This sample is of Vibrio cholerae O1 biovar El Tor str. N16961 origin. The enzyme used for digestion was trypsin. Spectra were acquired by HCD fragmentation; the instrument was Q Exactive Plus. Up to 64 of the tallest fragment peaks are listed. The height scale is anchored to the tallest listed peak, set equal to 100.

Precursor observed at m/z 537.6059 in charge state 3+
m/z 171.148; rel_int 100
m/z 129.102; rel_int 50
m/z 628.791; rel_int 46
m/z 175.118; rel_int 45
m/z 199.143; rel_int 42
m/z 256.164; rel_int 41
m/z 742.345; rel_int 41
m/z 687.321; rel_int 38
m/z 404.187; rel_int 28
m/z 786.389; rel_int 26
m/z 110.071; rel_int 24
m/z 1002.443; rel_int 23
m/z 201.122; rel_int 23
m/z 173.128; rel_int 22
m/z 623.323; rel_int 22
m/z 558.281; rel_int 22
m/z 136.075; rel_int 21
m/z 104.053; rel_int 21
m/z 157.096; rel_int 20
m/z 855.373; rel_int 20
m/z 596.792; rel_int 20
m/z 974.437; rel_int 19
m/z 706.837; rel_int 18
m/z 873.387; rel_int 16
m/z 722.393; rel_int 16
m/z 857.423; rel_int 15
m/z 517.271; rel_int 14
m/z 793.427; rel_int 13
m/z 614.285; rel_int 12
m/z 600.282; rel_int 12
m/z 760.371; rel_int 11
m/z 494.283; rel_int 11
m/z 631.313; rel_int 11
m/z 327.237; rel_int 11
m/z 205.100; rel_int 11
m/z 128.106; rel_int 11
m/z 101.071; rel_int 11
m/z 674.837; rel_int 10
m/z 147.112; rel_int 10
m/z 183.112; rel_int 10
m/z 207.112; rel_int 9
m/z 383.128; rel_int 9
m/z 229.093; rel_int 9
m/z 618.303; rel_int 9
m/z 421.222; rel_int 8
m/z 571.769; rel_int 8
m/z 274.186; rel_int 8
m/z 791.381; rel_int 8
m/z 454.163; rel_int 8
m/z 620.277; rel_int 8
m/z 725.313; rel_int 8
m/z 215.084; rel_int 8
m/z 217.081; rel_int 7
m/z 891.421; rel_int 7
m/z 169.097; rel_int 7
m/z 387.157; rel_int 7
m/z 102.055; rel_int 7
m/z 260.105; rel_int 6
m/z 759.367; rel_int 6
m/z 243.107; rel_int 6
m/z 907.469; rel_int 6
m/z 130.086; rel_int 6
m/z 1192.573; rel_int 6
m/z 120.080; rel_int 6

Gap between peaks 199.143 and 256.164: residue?
Gap: 57.021 | Match: glycine (G) | Residue mass: 57.021

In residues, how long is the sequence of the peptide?
The peptide is 17 residues long.

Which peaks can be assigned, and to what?
175.118 is y1 +R, 274.186 is y2 +V, 421.222 is y3 +M(ox), 558.281 is y4 +H, 687.321 is y5 +E, 786.389 is y6 +V, 857.423 is y7 +A, 571.769 is y11 2+, 600.282 is y12 2+ +G, 628.791 is y13 2+ +G, 706.837 is y15 2+ +GV, 199.143 is b2 +VV, 256.164 is b3 +G, 494.283 is y4-CH4SO, 623.323 is y5-CH4SO, 722.393 is y6-CH4SO, 793.427 is y7-CH4SO, 907.469 is y8-CH4SO, 1192.573 is y13-CH4SO, 596.792 is y13-CH4SO 2+, 620.277 is y13-NH3 2+, 674.837 is y15-CH4SO 2+, 171.148 is a2, 129.102 is int. VG-CO, 157.096 is int. VG, 229.093 is int. GGN, 243.107 is int. GNA, 102.055 is imm E, 104.053 is imm M, 110.071 is imm H

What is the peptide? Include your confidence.
VVGVGGGGGNAVEHM(ox)VR (confidence 0.99)